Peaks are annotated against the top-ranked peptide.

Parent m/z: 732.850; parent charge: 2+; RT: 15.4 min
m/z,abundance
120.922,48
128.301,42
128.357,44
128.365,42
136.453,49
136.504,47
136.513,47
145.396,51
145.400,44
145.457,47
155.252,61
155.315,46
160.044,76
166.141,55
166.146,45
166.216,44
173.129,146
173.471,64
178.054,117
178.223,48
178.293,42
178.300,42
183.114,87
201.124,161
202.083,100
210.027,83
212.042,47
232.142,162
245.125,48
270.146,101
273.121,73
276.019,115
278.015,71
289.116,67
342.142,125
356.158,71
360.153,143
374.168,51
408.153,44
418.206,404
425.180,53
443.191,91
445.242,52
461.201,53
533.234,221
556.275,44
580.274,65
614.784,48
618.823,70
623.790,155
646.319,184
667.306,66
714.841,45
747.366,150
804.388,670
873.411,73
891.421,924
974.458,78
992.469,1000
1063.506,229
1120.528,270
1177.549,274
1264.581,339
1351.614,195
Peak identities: 232.142 (y2) | 418.206 (y4) | 533.234 (y5) | 646.319 (y6) | 747.366 (y7) | 804.388 (y8) | 891.421 (y9) | 992.469 (y10) | 1063.506 (y11) | 1120.528 (y12) | 1177.549 (y13) | 1264.581 (y14) | 1351.614 (y15) | 201.124 (b2) | 873.411 (y9-H2O) | 974.458 (y10-H2O) | 580.274 (y13-H2O^2+) | 623.790 (y14-H2O^2+) | 667.306 (y15-H2O^2+) | 183.114 (b2-H2O) | 270.146 (b3-H2O) | 556.275 (b7-H2O) | 173.129 (a2) | 202.083 (SGG internal) | 273.121 (SGGA internal) | 289.116 (SSGG internal)
Proposed sequence: ISSGGATSGTIDGEGR (0.99)
Formula: C57H97N19O26
Matched intensity: 73%
Cleavages seen: 13 of 15
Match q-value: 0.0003

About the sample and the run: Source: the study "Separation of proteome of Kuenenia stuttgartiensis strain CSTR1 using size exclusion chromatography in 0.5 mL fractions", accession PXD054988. The sample analysed here came from Candidatus Kuenenia stuttgartensis. The sample: run type: fraction series; strain: CSTR1; material: cell extract; extract: size exclusion fraction F3 (0.5 mL); fraction: F3. The enzyme used for digestion was trypsin. These are HCD spectra acquired on Orbitrap Fusion.